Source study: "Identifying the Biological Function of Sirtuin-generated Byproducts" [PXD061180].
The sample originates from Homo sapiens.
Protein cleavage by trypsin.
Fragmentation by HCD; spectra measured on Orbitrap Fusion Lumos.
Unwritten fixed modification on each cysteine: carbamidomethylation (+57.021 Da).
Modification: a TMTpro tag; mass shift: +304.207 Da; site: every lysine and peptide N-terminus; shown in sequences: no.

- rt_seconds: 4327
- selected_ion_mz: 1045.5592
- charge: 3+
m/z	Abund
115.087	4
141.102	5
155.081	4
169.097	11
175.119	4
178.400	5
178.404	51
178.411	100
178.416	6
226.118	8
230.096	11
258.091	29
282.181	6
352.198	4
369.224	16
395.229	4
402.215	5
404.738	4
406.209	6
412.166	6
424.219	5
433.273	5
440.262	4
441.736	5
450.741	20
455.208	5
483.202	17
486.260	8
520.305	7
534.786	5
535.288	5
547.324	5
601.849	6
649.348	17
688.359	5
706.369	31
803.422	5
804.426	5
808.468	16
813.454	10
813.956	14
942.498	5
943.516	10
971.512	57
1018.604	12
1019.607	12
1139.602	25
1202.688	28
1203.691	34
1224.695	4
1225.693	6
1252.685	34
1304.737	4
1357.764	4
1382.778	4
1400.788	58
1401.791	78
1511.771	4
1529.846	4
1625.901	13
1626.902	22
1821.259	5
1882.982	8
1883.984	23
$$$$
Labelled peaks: 1401.791: y14 13C; 1400.788: y14; 971.512: b8; 1252.685: b11; 1203.691: y12 13C; 706.369: b5; 1202.688: y12; 1139.602: b10; 1626.902: y17 13C; 649.348: b4; 483.202: int(PCPGA); 808.468: y8; 369.224: y3; 813.956: y17^2+ 13C; 1625.901: y17; 1019.607: y10 13C; 1018.604: y10; 943.516: a8; 813.454: y17^2+; 1882.982: y19; 226.118: int(PGA); 520.305: b3; 601.849: y12^2+; 412.166: int(PCPG); 1225.693: a11 13C; 282.181: int(PAL); 547.324: int(PPAPAL); 424.219: int(PGAPT); 433.273: b2; 804.426: b6 13C; 803.422: b6; 688.359: b5-H2O; 1224.695: a11; 404.738: y8^2+; 175.119: y1; 352.198: y3-NH3; 395.229: int(PSPL); 1382.778: y14-H2O; 440.262: y4
Likeliest peptide: GASEGPPAPALPCPGAPTPSPLPTVAAPPR
Certainty: 99%
Other contenders: none in contention
Modifications: only the fixed ones
Molecular formula: C134[13C]7H225N35[15N]2O41S
Theoretical neutral mass: 3133.6555 Da
Explained intensity: 65%
Bonds covered: 16 of 29
From protein: Unconventional myosin-IXb (MYO9B, Q13459)
Protein positions: 2016-2045